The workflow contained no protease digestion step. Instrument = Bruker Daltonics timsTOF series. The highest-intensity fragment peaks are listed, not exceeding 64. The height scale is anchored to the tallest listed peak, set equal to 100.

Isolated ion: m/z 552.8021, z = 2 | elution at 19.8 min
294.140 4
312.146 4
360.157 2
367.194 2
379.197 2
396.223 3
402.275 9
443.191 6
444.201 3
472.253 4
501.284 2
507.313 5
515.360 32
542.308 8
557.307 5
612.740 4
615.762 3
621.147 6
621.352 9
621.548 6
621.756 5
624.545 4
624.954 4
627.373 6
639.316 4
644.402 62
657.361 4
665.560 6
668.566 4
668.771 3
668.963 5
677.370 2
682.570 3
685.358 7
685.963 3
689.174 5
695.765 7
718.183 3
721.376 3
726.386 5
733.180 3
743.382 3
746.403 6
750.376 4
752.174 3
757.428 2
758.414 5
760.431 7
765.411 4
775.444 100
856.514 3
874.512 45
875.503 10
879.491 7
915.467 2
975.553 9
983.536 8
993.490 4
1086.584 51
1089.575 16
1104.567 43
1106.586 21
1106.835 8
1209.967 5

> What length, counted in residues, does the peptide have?
9 amino acid residues.

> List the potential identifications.
ETVMEIVKR
Estimated probability: 0.99
Not ruled out: none close

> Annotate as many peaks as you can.
mz,ion
402.275,y3 +VKR
515.360,y4 +I
644.402,y5 +E
775.444,y6 +M
874.512,y7 +V
975.553,y8 +T
627.373,y5-NH3
757.428,y6-H2O
758.414,y6-NH3
312.146,b3-H2O
443.191,b4-H2O
360.157,internal VME
444.201,b4-H2O 13C
875.503,y7 13C